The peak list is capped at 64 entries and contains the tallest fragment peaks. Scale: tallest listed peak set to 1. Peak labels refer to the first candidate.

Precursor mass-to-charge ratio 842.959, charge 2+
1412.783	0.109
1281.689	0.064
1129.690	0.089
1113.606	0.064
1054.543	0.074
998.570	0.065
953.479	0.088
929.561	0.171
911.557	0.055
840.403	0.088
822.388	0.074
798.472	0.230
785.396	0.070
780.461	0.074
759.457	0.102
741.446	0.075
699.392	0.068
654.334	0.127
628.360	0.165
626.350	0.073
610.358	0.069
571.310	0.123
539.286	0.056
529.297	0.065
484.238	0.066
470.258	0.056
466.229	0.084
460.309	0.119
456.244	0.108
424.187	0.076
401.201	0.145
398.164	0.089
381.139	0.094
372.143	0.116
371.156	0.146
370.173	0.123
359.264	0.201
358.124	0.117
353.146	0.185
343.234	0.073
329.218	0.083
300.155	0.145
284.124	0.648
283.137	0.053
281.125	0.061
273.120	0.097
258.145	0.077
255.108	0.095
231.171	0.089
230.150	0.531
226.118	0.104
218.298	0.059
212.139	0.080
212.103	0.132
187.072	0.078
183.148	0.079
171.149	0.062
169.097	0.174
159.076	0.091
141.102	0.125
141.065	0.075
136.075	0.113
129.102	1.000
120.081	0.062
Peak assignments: 231.171 (y_2); 359.264 (y_3); 460.309 (y_4); 759.457 (y_7); 929.561 (y_9); 1129.690 (y_11); 1412.783 (y_14); 159.076 (b_2); 273.120 (b_3); 370.173 (b_4); 741.446 (y_7-H2O); 911.557 (y_9-H2O); 141.065 (b_2-H2O); 255.108 (b_3-H2O); 353.146 (b_4-NH3); 424.187 (b_5-NH3); 258.145 (internal SLG); 283.137 (internal NPA); 284.124 (internal PAD); 300.155 (internal LGE); 329.218 (internal TKV); 343.234 (internal LTK); 371.156 (internal PADS); 398.164 (internal NPAD); 401.201 (internal GELT); 484.238 (internal PADSL)
Top hit: ASNPADSLGLGELTKVL (near certain, 99%)
Modified residues: none
Formula: C73H125N19O26
Calculated mass: 1683.9043 Da
Share of listed intensity explained: 40%
From protein: Uncharacterized protein (AFUA_1G13670, E9R0F1)
Measured neutral mass: 1683.903 Da
Order not shown by the fragments: A1-S2, A5-D6, S7-L8, G9-L10, G11-L13, V16-L17

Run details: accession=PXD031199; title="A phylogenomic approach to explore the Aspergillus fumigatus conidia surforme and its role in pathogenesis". Sample conditions: material: conidial surface peptides (trypsin shaving); medium: potato dextrose agar. enzyme=trypsin. The peptides were measured on Q Exactive HF.